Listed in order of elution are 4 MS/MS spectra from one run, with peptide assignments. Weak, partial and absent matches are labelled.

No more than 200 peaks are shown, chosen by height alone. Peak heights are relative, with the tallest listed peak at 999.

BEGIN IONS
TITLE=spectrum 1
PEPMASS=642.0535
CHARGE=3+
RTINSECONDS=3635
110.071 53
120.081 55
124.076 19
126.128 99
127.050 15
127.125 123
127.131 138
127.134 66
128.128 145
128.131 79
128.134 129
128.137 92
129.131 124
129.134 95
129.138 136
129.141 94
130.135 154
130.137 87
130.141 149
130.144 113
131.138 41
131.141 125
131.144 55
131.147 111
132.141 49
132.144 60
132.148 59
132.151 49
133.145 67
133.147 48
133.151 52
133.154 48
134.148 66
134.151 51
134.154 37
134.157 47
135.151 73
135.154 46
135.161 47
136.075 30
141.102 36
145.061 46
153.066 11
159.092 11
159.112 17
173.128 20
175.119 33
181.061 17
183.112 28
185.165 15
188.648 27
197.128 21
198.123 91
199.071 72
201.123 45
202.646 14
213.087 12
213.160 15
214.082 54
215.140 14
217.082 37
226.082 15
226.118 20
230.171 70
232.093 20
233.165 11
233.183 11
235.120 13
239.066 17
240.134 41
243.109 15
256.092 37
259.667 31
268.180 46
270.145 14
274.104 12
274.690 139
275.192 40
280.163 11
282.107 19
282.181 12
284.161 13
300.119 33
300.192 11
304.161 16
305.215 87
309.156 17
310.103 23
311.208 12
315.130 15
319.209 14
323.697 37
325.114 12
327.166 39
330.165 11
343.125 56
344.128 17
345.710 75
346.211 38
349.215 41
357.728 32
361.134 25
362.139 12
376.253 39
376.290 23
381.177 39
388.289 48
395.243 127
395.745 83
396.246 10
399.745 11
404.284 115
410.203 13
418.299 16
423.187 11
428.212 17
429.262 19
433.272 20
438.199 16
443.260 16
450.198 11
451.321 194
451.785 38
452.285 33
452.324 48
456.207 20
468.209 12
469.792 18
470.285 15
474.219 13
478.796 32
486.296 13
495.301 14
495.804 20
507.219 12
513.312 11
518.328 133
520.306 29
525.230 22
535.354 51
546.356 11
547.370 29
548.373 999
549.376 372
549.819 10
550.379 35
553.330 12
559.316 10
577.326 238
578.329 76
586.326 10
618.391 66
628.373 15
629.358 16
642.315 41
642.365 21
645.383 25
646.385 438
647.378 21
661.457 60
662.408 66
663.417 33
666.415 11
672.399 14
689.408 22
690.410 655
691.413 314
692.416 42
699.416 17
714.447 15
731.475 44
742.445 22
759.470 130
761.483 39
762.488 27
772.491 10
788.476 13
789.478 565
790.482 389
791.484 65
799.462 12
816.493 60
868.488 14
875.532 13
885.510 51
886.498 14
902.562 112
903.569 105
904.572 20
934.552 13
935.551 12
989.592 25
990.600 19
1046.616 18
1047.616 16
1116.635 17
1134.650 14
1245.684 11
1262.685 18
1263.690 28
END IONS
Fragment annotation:
reporter: 126.128
int(GS-H2O): 127.050
reporter: 127.125
reporter: 127.131
reporter: 127.134
reporter: 128.128
reporter: 128.131
reporter: 128.134
reporter: 128.137
reporter: 129.131
reporter: 129.134
reporter: 129.138
reporter: 129.141
reporter: 130.135
reporter: 130.137
reporter: 130.141
reporter: 130.144
reporter: 131.138
reporter: 131.141
reporter: 131.144
reporter: 131.147
reporter: 132.141
reporter: 132.144
reporter: 132.148
reporter: 132.151
reporter: 133.145
reporter: 133.147
reporter: 133.151
reporter: 133.154
reporter: 134.148
reporter: 134.151
reporter: 134.154
reporter: 134.157
reporter: 135.151
reporter: 135.154
reporter: 135.161
int(GS): 145.061
int(LS-CO): 173.128
int(LS-H2O): 183.112
int(LV-CO): 185.165
int(SE-H2O): 199.071
int(LS): 201.123
int(LV): 213.160
int(SGS-H2O): 214.082
int(SE): 217.082
int(SGS): 232.093
int(GSE-H2O): 256.092
int(GSE): 274.104
y_2^2: 274.690
y_2^2 isotope: 275.192
int(VLS-H2O): 282.181
int(VLS): 300.192
cleaved tag: 305.215
int(SEI): 330.165
int(SGSE): 361.134
int(SGSE) isotope: 362.139
b_1: 376.253
b_2: 433.272
y_1: 451.321
y_1 isotope: 452.324
b_3: 520.306
y_2: 548.373
y_2 isotope: 549.376
y_2 2nd isotope: 550.379
b_4-H2O: 559.316
b_4: 577.326
b_4 isotope: 578.329
y_3: 661.457
b_5-H2O: 672.399
b_5: 690.410
b_5 isotope: 691.413
b_5 2nd isotope: 692.416
a_6: 761.483
a_6 isotope: 762.488
y_4-H2O: 772.491
b_6: 789.478
b_6 isotope: 790.482
b_6 2nd isotope: 791.484
b_7: 902.562
b_7 isotope: 903.569
b_7 2nd isotope: 904.572
y_6: 934.552
y_6 isotope: 935.551
b_8: 989.592
b_8 isotope: 990.600
b_9: 1046.616
b_9 isotope: 1047.616
b_11: 1262.685
b_11 isotope: 1263.690
Proposed sequence: (tmtpro)-AGSGLVLSGSEIPK(tmtpro) via the M+1 peak [very strong]
PTMs: a TMTpro tag on the N-terminus and a TMTpro tag on K14
Matched intensity: 70%
Cleavages seen: 12 of 13
Source protein: BCL-6 corepressor (BCOR, Q6W2J9)
Location: 471-484
Neutral mass: 1923.139 Da (M+1 peak)

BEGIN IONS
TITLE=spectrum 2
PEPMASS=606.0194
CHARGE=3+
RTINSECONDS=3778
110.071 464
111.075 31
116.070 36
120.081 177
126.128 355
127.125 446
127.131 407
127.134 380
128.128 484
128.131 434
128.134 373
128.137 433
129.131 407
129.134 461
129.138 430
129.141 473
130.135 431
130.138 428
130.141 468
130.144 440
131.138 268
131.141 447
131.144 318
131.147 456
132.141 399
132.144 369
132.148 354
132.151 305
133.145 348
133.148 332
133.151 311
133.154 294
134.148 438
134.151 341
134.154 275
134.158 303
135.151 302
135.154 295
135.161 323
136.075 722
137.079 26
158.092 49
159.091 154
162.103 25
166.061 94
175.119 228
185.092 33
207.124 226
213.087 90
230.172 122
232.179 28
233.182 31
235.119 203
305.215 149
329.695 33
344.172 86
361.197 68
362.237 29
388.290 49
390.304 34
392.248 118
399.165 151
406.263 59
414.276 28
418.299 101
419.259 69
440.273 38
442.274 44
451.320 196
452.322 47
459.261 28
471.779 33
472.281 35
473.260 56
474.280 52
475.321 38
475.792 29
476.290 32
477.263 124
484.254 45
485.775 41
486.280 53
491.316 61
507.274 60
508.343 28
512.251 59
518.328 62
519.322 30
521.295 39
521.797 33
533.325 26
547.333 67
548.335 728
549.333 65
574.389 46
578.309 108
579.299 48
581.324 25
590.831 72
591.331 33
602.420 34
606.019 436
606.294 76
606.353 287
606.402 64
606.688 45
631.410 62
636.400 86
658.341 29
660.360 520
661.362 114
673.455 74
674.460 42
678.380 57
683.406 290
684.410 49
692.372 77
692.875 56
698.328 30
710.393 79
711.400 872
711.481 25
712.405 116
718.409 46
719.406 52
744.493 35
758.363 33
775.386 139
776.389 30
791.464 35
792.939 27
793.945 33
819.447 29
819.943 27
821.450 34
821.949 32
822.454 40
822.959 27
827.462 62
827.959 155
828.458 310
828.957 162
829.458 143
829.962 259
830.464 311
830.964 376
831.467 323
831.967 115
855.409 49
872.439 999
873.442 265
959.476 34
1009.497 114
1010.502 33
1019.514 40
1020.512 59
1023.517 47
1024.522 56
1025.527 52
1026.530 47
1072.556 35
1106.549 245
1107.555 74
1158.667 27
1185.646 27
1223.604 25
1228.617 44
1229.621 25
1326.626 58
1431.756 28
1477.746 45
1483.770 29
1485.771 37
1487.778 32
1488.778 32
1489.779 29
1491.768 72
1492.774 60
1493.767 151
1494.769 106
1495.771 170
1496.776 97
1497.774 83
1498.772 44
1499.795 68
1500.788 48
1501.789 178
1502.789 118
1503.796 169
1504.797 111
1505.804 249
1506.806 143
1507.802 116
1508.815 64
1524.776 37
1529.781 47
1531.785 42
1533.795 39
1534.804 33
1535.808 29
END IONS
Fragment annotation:
reporter: 126.128
reporter: 127.125
reporter: 127.131
reporter: 127.134
reporter: 128.128
reporter: 128.131
reporter: 128.134
reporter: 128.137
reporter: 129.131
reporter: 129.134
reporter: 129.138
reporter: 129.141
reporter: 130.135
reporter: 130.138
reporter: 130.141
reporter: 130.144
reporter: 131.138
reporter: 131.141
reporter: 131.144
reporter: 131.147
reporter: 132.141
reporter: 132.144
reporter: 132.148
reporter: 132.151
reporter: 133.145
reporter: 133.148
reporter: 133.151
reporter: 133.154
reporter: 134.148
reporter: 134.151
reporter: 134.154
reporter: 134.158
reporter: 135.151
reporter: 135.154
reporter: 135.161
cleaved tag: 305.215
b_1: 419.259
y_1: 451.320
y_1 isotope: 452.322
y_2-NH3: 491.316
y_2: 508.343
b_2: 518.328
parent^3: 606.019
parent^3 isotope: 606.353
parent^3 2nd isotope: 606.688
b_3: 631.410
y_4: 636.400
b_4: 744.493
y_7: 959.476
y_8: 1072.556
y_9: 1185.646
Proposed sequence: (tmtpro)-NVLLLGEDGAGK(tmtpro) and a sodium ion in place of a proton (+21.982 Da), position not fixed by the fragments [weak]
Neutral mass: 1815.036 Da

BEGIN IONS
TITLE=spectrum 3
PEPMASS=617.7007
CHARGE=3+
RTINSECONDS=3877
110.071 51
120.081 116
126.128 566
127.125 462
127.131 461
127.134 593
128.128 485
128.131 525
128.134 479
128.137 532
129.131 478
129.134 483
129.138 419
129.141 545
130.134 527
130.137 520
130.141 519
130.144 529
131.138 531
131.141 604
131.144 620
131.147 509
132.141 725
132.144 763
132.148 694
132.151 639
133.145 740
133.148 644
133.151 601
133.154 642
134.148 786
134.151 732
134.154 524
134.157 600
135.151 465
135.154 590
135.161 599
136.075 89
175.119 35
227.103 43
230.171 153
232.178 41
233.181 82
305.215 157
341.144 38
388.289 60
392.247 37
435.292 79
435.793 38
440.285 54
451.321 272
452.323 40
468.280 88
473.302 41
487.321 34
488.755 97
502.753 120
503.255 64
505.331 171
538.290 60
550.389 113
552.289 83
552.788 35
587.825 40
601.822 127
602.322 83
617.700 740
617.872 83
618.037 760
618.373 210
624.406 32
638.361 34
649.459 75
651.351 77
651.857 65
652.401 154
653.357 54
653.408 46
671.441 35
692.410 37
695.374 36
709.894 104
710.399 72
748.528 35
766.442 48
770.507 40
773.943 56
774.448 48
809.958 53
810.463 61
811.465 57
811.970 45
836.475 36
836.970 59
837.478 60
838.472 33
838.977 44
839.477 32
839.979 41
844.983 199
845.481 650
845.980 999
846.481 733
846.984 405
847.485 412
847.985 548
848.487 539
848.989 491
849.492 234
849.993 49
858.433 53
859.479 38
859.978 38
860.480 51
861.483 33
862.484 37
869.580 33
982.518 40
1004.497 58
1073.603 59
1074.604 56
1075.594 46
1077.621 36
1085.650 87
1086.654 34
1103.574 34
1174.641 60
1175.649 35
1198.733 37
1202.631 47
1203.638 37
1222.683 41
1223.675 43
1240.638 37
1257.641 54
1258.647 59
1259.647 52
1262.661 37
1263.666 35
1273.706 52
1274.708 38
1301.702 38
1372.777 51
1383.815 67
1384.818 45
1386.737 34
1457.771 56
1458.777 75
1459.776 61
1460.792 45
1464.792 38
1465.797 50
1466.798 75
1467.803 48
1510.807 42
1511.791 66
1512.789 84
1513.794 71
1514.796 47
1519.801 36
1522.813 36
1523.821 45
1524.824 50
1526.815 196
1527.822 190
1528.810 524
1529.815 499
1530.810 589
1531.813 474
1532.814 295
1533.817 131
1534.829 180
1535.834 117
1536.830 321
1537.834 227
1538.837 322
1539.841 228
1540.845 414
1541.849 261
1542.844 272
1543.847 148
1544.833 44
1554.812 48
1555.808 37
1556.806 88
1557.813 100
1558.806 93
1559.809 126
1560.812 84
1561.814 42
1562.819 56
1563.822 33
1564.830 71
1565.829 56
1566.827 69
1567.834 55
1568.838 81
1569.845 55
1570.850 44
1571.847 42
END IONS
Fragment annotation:
reporter: 126.128
reporter: 127.125
reporter: 127.131
reporter: 127.134
reporter: 128.128
reporter: 128.131
reporter: 128.134
reporter: 128.137
reporter: 129.131
reporter: 129.134
reporter: 129.138
reporter: 129.141
reporter: 130.134
reporter: 130.137
reporter: 130.141
reporter: 130.144
reporter: 131.138
reporter: 131.141
reporter: 131.144
reporter: 131.147
reporter: 132.141
reporter: 132.144
reporter: 132.148
reporter: 132.151
reporter: 133.145
reporter: 133.148
reporter: 133.151
reporter: 133.154
reporter: 134.148
reporter: 134.151
reporter: 134.154
reporter: 134.157
reporter: 135.151
reporter: 135.154
reporter: 135.161
immonium Y: 136.075
cleaved tag: 305.215
a_1: 440.285
y_1: 451.321
y_1 isotope: 452.323
b_1: 468.280
y_2: 550.389
parent^3: 617.700
parent^3 isotope: 618.037
parent^3 2nd isotope: 618.373
y_3: 649.459
b_3: 653.357
y_10^2: 692.410
y_4: 748.528
b_4: 766.442
b_6: 1004.497
y_7: 1085.650
y_7 isotope: 1086.654
b_7: 1103.574
a_8: 1174.641
a_8 isotope: 1175.649
y_8: 1198.733
b_8: 1202.631
b_8 isotope: 1203.638
a_9: 1273.706
a_9 isotope: 1274.708
b_9: 1301.702
y_10: 1383.815
y_10 isotope: 1384.818
Proposed sequence: (tmtpro)-YGQISEVVVVK(tmtpro) with a sodium ion in place of a proton (+21.982 Da) (unlocalised) [weak]
Neutral mass: 1850.080 Da

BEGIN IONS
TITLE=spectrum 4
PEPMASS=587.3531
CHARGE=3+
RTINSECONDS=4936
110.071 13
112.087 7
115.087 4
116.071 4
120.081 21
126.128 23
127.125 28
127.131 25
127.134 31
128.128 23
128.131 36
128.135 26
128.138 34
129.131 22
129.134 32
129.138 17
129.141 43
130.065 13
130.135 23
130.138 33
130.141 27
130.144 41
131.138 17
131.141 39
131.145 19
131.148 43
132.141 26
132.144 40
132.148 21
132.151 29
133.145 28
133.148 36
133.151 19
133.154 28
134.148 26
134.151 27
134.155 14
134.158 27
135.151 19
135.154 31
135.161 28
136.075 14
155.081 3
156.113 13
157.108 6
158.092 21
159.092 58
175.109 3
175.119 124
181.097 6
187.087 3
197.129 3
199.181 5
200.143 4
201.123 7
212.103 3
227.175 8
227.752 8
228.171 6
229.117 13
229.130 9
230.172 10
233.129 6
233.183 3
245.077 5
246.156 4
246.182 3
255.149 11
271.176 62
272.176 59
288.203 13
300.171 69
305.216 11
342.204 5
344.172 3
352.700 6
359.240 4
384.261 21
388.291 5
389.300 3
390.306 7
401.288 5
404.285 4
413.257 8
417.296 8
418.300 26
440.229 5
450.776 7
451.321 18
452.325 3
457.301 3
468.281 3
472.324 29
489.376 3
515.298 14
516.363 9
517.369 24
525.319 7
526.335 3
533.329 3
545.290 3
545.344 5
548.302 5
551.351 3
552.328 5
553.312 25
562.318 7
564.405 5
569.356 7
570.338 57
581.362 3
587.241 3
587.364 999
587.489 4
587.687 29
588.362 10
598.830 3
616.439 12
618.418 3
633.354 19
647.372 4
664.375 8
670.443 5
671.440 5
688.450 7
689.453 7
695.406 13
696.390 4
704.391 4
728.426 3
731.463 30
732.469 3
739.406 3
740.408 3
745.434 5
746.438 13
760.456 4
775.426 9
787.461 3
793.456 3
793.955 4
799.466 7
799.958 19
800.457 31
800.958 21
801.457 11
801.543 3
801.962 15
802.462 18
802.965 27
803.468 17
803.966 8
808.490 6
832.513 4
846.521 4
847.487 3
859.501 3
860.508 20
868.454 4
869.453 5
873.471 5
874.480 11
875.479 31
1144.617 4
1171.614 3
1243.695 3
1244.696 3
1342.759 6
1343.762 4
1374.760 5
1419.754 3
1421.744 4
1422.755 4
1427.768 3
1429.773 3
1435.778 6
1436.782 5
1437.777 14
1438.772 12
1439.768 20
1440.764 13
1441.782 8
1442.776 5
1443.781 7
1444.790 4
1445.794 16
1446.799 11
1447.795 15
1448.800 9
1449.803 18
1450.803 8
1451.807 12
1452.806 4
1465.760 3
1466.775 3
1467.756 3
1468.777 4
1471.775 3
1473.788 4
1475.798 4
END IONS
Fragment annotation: none
Proposed sequence: unknown
Neutral mass: 1759.037 Da

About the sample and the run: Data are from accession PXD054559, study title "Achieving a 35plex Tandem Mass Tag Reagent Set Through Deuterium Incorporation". The sample analysed here came from Homo sapiens. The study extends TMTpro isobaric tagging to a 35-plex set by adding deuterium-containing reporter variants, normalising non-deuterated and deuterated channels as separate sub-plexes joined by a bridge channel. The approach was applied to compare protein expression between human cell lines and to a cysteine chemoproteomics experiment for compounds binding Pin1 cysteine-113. Experimental condition: material: cells. Protein digestion was performed with trypsin. Fragmentation technique: HCD.